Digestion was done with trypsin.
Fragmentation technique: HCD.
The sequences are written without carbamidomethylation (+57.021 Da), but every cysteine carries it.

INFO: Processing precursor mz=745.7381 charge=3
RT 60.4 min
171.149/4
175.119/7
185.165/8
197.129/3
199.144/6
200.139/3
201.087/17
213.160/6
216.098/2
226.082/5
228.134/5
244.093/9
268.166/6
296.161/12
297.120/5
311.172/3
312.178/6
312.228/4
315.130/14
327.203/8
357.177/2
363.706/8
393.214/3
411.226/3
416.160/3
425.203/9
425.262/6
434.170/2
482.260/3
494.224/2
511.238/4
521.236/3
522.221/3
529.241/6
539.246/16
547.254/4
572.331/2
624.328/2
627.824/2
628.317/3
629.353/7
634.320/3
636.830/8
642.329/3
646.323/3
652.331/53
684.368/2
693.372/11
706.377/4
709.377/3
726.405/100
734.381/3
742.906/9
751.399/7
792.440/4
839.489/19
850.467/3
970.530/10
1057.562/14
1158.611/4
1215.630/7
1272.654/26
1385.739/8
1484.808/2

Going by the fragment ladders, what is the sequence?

The precursor is at m/z 745.7381, its charge is 3+, and its neutral mass is 2234.192 Da.

y ladder (C-terminus first), start = water + proton (19.018):
y1 175.119: +156.101 = R
y2 312.178: +137.059 = H
y3 425.262: +113.084 = L/I
y4 572.331: +147.069 = F
y5 629.353: +57.022 = G
y6 726.405: +97.052 = P
y7 839.489: +113.084 = L/I
y8 970.530: +131.041 = M
y9 1057.562: +87.032 = S
y10 1158.611: +101.049 = T
y11 1215.630: +57.019 = G
y12 1272.654: +57.024 = G
y13 1385.739: +113.085 = L/I
y14 1484.808: +99.069 = V
From the last y ion to the whole peptide (MH+): 750.39 = residues not identified by this step

b-ion ladder, read starting at the N-terminus, from a single proton (1.007):
b 296.161: +295.154 = residues not identified by this step
b 425.203: +129.042 = E
b 539.246: +114.043 = N
b 652.331: +113.085 = L/I
b 751.399: +99.068 = V
b 850.467: +99.068 = V

These steps get as far as <gap 295.154>ENLVVLGGTSMLPGFLHR, leaving the gaps open. Mass does not tell L from I, so L stands for either.

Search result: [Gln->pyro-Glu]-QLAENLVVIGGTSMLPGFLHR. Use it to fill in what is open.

295.154 Da is [Gln->pyro-Glu]-QLA, whose residues add up to 295.153.
Peptide mass: 2234.188 Da (calculated).

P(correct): 0.99
Marked peaks: y6 726.405 | b6 652.331 | y12 1272.654 | y7 839.489 | int AE 201.087 | b5 539.246 | int AEN 315.130 | y9 1057.562 | b3 296.161 | y13++ 693.372 | y8 970.530 | int EN 244.093 | b4 425.203 | y14++ 742.906 | y12++ 636.830 | int LV-CO 185.165 | y6++ 363.706 | y13 1385.739 | int NLV 327.203 | y5 629.353 | y1 175.119 | y11 1215.630 | b7 751.399 | int LV 213.160 | a3 268.166 | int VV 199.144 | y3 425.262 | y2 312.178 | int NL 228.134 | int EN-H2O 226.082 | int AEN-H2O 297.120 | y15++ 792.440 | y10 1158.611 | int VV-CO 171.149 | int LVV 312.228 | b5-NH3 522.221 | a2 197.129 | b6-H2O 634.320 | y6-NH3 709.377 | y12-NH3++ 628.317 | int NL-CO 200.139 | b8 850.467 | b5-H2O 521.236 | int ENL 357.177 | y14 1484.808 | int GGT 216.098 | y13-H2O++ 684.368 | y4 572.331 | y12-H2O++ 627.824